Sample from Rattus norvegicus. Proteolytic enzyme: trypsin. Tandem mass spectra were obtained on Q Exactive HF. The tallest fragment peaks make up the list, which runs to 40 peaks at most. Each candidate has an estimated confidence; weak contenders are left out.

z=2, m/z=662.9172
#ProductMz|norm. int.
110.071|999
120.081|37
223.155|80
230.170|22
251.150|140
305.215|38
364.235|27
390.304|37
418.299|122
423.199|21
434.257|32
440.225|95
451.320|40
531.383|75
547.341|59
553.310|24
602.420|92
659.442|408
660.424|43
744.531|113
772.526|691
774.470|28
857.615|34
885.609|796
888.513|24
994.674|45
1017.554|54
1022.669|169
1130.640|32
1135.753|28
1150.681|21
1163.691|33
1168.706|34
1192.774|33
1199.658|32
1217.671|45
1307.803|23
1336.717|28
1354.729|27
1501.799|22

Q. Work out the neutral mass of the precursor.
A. 1323.820 Da, i.e. (m/z − 1.00728) × 2.

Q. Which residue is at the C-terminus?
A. Asparagine, N.

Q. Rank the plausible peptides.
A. [TMTpro]-ILAGILHLGN, 95%

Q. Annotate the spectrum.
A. 440.23: y4 | 553.31: y5 | 418.30: b1 | 531.38: b2 | 602.42: b3 | 659.44: b4 | 772.53: b5 | 885.61: b6 | 1022.67: b7 | 1135.75: b8 | 1192.77: b9 | 423.20: y4-NH3 | 390.30: a1 | 744.53: a5 | 857.62: a6 | 994.67: a7 | 223.16: internal-LH-CO | 251.15: internal-LH | 364.24: internal-ILH | 110.07: imm(H) | 305.22: intact tag

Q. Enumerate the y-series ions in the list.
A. y4 and y5.